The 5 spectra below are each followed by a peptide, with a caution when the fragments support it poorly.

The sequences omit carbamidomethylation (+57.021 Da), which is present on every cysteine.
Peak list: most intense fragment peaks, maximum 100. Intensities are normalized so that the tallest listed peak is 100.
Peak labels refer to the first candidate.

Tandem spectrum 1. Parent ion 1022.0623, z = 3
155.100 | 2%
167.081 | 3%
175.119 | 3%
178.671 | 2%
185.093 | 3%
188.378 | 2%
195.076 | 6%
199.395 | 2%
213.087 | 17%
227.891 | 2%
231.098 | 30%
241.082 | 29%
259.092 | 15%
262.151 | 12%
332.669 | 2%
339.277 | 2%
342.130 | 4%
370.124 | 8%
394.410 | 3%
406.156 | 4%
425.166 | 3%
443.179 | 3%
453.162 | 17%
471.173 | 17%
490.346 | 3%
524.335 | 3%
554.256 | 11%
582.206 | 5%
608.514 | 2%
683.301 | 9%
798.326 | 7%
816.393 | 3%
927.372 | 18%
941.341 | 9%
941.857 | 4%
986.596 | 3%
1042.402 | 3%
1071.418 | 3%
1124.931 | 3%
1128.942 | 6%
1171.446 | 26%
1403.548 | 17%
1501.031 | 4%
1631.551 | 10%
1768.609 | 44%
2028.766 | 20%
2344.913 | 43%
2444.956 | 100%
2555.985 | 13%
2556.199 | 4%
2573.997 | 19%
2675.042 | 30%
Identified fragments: 175.119 y1; 262.151 y2; 554.256 y4; 683.301 y5; 798.326 y6; 927.372 y7; 1042.402 y8; 1171.446 y9; 1631.551 y13; 1768.609 y14; 941.341 y15^2+; 2028.766 y16; 1071.418 y17^2+; 1128.942 y18^2+; 2444.956 y20; 2573.997 y21; 2675.042 y22; 259.092 b2; 2555.985 y21-H2O; 241.082 b2-H2O; 370.124 b3-H2O; 471.173 b4-H2O; 231.098 a2
Sequences that fit:
  EEETETSDLFLHDDDDEDEDEYESR with an M+2 precursor (0.99)
Modified residues: none
Matched intensity: 72%
Protein's organism: Mus musculus
Precursor neutral mass: 3063.165 Da (M+2 peak)

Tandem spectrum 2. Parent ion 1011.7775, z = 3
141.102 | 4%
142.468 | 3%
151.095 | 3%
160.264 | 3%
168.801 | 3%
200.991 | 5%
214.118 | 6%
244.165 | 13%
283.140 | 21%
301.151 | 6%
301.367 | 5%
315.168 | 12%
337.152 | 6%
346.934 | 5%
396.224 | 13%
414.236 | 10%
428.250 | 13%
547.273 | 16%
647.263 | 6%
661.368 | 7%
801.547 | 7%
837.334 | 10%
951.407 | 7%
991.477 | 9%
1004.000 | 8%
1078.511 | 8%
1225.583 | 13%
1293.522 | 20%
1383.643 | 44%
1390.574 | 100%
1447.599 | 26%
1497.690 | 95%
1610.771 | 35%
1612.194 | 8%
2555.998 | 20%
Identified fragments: 837.334 y7; 1293.522 y11; 647.263 y11^2+; 1390.574 y12; 1447.599 y13; 951.407 y18^2+; 283.140 internal QGP
Sequences that fit:
  GAINMGDAFSPAPAGTQGPPPMMGMNMNN(deam)R (0.25)
  GAINMGDAFSPAPAGTQGPPPMMGMN(deam)MNNR (0.20)
  GAINMGDAFSPAPAGTQGPPPMMGMNMN(deam)NR (0.10)
  anything else (0.45)
Precursor neutral mass: 3032.311 Da

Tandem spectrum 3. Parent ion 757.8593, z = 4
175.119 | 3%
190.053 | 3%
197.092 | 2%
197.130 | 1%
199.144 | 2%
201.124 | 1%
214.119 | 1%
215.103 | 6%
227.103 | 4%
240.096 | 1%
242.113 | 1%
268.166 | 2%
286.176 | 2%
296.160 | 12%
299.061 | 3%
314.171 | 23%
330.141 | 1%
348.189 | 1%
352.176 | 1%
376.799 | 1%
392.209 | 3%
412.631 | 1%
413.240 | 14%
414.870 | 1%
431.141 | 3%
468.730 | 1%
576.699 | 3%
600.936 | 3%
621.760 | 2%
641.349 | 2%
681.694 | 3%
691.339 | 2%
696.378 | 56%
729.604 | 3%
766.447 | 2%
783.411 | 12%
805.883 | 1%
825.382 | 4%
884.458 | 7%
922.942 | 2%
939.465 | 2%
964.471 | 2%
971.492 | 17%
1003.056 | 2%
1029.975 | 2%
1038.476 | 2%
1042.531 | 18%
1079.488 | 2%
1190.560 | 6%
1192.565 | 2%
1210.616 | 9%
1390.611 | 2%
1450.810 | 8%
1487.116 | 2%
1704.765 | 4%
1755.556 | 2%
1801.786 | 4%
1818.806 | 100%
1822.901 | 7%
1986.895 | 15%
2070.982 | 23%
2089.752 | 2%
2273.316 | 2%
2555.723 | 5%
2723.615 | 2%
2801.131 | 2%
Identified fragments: 175.119 y1; 696.378 y6; 783.411 y7; 392.209 y7^2+; 884.458 y8; 971.492 y9; 1042.531 y10; 1210.616 y12; 691.339 y14^2+; 1822.901 y19; 1390.611 b13; 1704.765 b17; 1818.806 b18; 1986.895 b20; 1801.786 b18-NH3; 199.144 internal VV; 201.124 internal SI; 227.103 internal EP; 242.113 internal PSG
Sequences that fit:
  AT(ph)VVVEATEPEPSGSIGNPAASTSPSLSHR (0.40)
  ATVVVEAT(ph)EPEPSGSIGNPAASTSPSLSHR (0.35)
  anything else (0.25)
Precursor neutral mass: 3027.408 Da

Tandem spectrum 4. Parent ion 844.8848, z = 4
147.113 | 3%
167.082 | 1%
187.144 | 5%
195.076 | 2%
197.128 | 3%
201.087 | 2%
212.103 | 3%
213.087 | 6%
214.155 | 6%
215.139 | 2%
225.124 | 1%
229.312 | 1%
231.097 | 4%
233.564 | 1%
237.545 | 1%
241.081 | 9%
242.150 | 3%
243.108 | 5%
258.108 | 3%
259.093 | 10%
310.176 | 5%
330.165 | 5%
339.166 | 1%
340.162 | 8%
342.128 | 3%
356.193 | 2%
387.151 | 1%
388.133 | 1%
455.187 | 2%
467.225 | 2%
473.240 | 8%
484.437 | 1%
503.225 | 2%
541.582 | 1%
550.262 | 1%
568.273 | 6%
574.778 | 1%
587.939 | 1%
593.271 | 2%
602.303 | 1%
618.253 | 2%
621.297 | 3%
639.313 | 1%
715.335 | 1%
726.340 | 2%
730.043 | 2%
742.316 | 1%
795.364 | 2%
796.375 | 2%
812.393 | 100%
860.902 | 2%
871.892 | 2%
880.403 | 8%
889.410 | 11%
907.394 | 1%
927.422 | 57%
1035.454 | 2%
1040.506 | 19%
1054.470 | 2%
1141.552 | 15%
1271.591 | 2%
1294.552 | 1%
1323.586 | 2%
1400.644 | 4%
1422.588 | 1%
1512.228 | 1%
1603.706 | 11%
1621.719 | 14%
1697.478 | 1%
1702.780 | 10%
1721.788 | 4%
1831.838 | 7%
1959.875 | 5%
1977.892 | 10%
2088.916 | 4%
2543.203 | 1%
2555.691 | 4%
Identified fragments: 147.113 y1; 310.176 y2; 473.240 y3; 715.335 y5; 812.393 y6; 927.422 y7; 1040.506 y8; 1141.552 y9; 242.150 b2; 356.193 b3; 1621.719 b16; 860.902 b17^2+; 889.410 b18^2+; 1977.892 b20; 795.364 y6-NH3; 225.124 b2-NH3; 339.166 b3-NH3; 467.225 b4-NH3; 568.273 b5-NH3; 639.313 b6-NH3; 726.340 b7-NH3; 1603.706 b16-H2O; 1702.780 b17-H2O; 880.403 b18-H2O^2+; 1959.875 b20-H2O; 2088.916 b21-H2O; 214.155 a2; 187.144 internal TL-CO; 197.128 internal TL-H2O; 201.087 internal AE; 212.103 internal PN; 213.087 internal DP; 215.139 internal TL; 231.097 internal ET; 241.081 internal EE-H2O; 243.108 internal NQ; 258.108 internal GAE; 259.093 internal EE; 330.165 internal TLD; 340.162 internal PNQ; 387.151 internal DN(deam)GV; 388.133 internal EEE; 455.187 internal DPNQ; 503.225 internal PNQY
Sequences that fit:
  QLNQTASAPNHTADN(deam)GVGAEEETLDPNQYYK (0.70)
  QLNQTASAPN(deam)HTADNGVGAEEETLDPNQYYK (0.10)
  anything else (0.20)
Precursor neutral mass: 3375.510 Da

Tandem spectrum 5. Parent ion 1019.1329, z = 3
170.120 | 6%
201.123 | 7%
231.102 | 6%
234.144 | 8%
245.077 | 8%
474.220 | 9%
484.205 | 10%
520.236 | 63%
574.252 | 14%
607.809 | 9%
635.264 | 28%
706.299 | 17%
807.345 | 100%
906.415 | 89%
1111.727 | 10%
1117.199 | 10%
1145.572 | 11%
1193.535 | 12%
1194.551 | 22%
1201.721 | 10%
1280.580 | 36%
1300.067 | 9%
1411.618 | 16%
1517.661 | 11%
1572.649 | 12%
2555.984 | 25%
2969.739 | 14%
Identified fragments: 234.144 y2; 520.236 y5; 635.264 y6; 706.299 y7; 807.345 y8; 906.415 y9; 1193.535 y12; 1280.580 y13; 1411.618 y14; 1145.572 b12; 484.205 b5-H2O; 201.123 internal LS; 245.077 internal DE
Sequences that fit:
  GSDELLSGSVLSSPNSNMSGMVVTAN(deam)GNDSK (0.90)
Modified residues: deamidation on N26
Matched intensity: 71%
Protein's organism: Mus musculus
Precursor neutral mass: 3054.377 Da

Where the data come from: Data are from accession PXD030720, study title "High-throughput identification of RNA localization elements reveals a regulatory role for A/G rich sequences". Species: Mus musculus. Desthiobiotinylated in vitro transcribed RNA probes on streptavidin beads incubated with differentiated CAD or N2a cell lysate; eluates TCA-precipitated, microwave-assisted trypsin digestion; nanoAcquity UPLC with Q Exactive, HCD; MaxQuant label-free. Protease used: trypsin. The instrument in this experiment was Q Exactive HF. The peak lists were processed by MaxQuant, which moves fragments of known charge to their 1+ m/z.